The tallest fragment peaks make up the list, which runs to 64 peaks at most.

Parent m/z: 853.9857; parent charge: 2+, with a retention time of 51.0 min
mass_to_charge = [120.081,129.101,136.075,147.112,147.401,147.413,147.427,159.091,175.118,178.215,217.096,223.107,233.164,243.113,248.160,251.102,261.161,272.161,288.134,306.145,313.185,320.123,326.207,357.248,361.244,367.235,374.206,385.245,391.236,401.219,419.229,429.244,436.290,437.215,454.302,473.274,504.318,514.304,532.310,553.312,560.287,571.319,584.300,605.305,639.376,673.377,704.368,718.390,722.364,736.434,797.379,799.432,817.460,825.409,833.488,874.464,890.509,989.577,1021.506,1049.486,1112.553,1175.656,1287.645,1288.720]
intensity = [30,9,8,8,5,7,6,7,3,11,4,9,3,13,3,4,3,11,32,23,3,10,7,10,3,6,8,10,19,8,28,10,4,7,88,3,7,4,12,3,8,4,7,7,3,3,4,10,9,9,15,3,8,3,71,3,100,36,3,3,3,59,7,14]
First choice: FSALIWVGPPGQPPLK, probability 99%
Mods: none
Precursor error: +0.8 ppm
Matched intensity: 72%
Observed mass: 1705.957 Da
Stretches of unproven order: F1-A3, G11-Q12, P14-L15
Fragment assignments: {"120.081": "imm F", "129.101": "y1-H2O", "147.112": "y1", "159.091": "imm W", "217.096": "b2-H2O", "272.161": "internal SAL", "288.134": "b3-H2O", "306.145": "b3", "357.248": "y3", "385.245": "internal SALI", "391.236": "a4", "401.219": "b4-H2O", "419.229": "b4", "436.290": "y4-H2O", "454.302": "y4", "504.318": "a5", "514.304": "b5-H2O", "532.310": "b5", "639.376": "y6", "718.390": "b6", "736.434": "y7", "817.460": "b7", "833.488": "y8", "890.509": "y9", "989.577": "y10", "1175.656": "y11"}

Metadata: Sample conditions: run type: standard; material: synthetic tryptic peptide pool. The instrument was Orbitrap Fusion ETD, and the fragmentation method was HCD. Material: synthetic peptides.